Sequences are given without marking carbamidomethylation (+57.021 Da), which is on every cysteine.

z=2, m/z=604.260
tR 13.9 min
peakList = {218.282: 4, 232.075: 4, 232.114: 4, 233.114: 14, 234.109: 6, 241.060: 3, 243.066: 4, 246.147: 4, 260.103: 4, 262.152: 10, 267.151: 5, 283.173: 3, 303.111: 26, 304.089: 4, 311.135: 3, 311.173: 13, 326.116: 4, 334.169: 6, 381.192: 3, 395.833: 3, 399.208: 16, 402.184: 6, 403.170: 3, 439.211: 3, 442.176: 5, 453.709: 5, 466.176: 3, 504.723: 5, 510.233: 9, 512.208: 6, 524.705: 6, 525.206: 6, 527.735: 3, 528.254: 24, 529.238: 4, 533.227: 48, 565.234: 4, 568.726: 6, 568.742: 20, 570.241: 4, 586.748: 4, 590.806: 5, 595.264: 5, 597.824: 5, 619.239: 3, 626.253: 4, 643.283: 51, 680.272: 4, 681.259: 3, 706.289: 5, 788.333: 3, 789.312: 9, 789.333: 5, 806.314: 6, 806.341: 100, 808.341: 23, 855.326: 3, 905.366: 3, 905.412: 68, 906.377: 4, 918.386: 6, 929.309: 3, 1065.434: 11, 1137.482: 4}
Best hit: AACVYDEHSR
Posterior probability: 0.99
Modifications: only the fixed ones
Calculated monoisotopic mass: 1206.5088 Da
Intensity explained: 67%
Cleavages seen: 8 of 9
From protein: Amidophosphoribosyltransferase family protein (CCNA_00873, A0A0H3C5S9)
Location: 98-107
Neutral mass: 1206.505 Da
Labelled peaks:
262.152	y2
399.208	y3
528.254	y4
643.283	y5
806.341	y6
905.412	y7
1065.434	y8
533.227	y8 2+
568.742	y9 2+
303.111	b3
402.184	b4
565.234	b5
680.272	b6
510.233	y4-H2O
626.253	y5-NH3
788.333	y6-H2O
789.312	y6-NH3
524.705	y8-NH3 2+
595.264	precursor-H2O 2+
232.075	int AC
525.206	y8-NH3 2+ iso1

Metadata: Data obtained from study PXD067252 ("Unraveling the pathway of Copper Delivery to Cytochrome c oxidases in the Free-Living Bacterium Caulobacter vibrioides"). The sample was taken from Caulobacter vibrioides NA1000. Recorded for this sample: strain: NA1000; material: whole cells. Digest: trypsin. Data were collected on timsTOF Pro.